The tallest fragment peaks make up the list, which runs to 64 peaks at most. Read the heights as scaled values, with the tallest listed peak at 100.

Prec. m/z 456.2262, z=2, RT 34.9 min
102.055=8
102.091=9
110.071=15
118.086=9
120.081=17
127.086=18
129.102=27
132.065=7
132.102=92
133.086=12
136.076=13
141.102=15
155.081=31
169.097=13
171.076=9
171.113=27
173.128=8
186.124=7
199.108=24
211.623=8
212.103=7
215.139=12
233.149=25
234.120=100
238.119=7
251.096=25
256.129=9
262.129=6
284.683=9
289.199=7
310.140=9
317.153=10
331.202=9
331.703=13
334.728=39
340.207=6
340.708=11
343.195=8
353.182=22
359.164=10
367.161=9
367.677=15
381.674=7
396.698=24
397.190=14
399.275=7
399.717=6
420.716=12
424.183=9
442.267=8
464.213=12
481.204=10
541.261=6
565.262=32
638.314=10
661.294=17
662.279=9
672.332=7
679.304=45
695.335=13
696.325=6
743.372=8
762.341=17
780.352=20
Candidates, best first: {"TPGPPDNTL": "high"}
Molecular formula: C39H62N10O15; Monoisotopic mass: 910.4396 Da; Share of listed intensity explained: 42%; Bonds covered: 6 of 8; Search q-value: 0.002; Source protein: tRNA (uracil-5-)-methyltransferase homolog A (TRMT2A, Q8IZ69); Protein's organism: Homo sapiens; Precursor neutral mass: 910.438 Da; Order taken from the database: T1-P2, P5-D6
Ions assigned:
102.055=8 unknown
102.091=9 unknown
110.071=15 unknown
118.086=9 unknown
120.081=17 unknown
127.086=18 unknown
129.102=27 unknown
132.065=7 unknown
132.102=92 y1
133.086=12 unknown
136.076=13 unknown
141.102=15 unknown
155.081=31 unknown
169.097=13 unknown
171.076=9 unknown
171.113=27 a2
173.128=8 unknown
186.124=7 unknown
199.108=24 b2
211.623=8 unknown
212.103=7 unknown
215.139=12 y2-H2O
233.149=25 y2
234.120=100 unknown
238.119=7 b3-H2O
251.096=25 unknown
256.129=9 b3
262.129=6 unknown
284.683=9 unknown
289.199=7 unknown
310.140=9 PPD internal
317.153=10 unknown
331.202=9 unknown
331.703=13 unknown
334.728=39 unknown
340.207=6 unknown
340.708=11 unknown
343.195=8 unknown
353.182=22 b4
359.164=10 unknown
367.161=9 GPPD internal
367.677=15 unknown
381.674=7 unknown
396.698=24 unknown
397.190=14 unknown
399.275=7 unknown
399.717=6 unknown
420.716=12 unknown
424.183=9 PPDN internal
442.267=8 unknown
464.213=12 PGPPD internal
481.204=10 unknown
541.261=6 y5-H2O
565.262=32 b6
638.314=10 y6-H2O
661.294=17 b7-H2O
662.279=9 b7-NH3
672.332=7 unknown
679.304=45 b7
695.335=13 y7-H2O
696.325=6 y7-NH3
743.372=8 unknown
762.341=17 b8-H2O
780.352=20 b8

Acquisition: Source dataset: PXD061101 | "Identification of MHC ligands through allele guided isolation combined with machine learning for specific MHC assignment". organism=Homo sapiens. Sample conditions: strain: LP-1; material: cell line MHC class I immunopeptides; extract: 20% acetonitrile C18 elution. Note that the peptides were measured with no protease digestion. Instrument: Q Exactive (fragmentation by HCD).